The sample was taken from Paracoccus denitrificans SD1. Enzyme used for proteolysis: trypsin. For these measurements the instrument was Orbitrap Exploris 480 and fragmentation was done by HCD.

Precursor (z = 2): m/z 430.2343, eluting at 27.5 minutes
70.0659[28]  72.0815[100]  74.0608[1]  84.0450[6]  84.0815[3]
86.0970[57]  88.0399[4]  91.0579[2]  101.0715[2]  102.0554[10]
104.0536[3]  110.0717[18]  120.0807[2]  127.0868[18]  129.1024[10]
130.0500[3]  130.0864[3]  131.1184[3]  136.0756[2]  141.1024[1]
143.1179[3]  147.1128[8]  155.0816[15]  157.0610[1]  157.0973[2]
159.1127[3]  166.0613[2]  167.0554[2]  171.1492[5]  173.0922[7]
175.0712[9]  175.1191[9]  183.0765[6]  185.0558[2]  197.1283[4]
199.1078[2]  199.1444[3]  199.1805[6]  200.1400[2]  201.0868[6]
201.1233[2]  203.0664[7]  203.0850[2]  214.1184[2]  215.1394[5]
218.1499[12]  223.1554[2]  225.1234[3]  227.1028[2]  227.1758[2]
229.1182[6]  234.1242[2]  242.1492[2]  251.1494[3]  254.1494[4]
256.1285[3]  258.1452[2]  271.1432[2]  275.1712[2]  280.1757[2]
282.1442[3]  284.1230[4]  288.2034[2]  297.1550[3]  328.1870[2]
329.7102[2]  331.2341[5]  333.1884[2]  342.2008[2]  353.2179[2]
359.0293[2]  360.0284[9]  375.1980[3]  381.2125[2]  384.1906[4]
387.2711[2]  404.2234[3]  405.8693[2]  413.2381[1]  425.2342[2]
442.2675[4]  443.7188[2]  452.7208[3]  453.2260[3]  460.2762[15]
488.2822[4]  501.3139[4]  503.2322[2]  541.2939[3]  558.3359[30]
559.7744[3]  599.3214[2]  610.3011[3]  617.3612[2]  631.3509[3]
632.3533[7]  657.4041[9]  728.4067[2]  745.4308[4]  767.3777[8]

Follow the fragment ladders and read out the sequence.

Precursor (2+) at m/z 430.2343: neutral mass 858.454 Da.

y ladder (C-terminus first), start = water + proton (19.018):
y1 175.1191: +156.1013 = R
y2 288.2034: +113.0843 = L/I
y3 387.2711: +99.0677 = V
y4 501.3139: +114.0428 = N
y5 558.3359: +57.0220 = G
y6 657.4041: +99.0682 = V
Beyond the last y ion, up to the whole peptide (MH+): 202.06 = possibly D + S (order not shown)

So far the sequence reads <gap 202.06>VGNVLR, with masses in place of the unread parts. L stands for leucine or isoleucine, which have the same mass.

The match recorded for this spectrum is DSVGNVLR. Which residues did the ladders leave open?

202.06 = DS (calculated 202.059)
Calculated mass 858.456 Da; observed 858.454 Da.

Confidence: almost certain
Peak assignments: immonium V = 72.0815; immonium L/I = 86.0970; a1 = 88.0399; a2 = 175.0712; y1 = 175.1191; b2-H2O = 185.0558; b2 = 203.0664; b3-H2O = 284.1230; y2 = 288.2034; y3 = 387.2711; y4 = 501.3139; y5 = 558.3359; y6 = 657.4041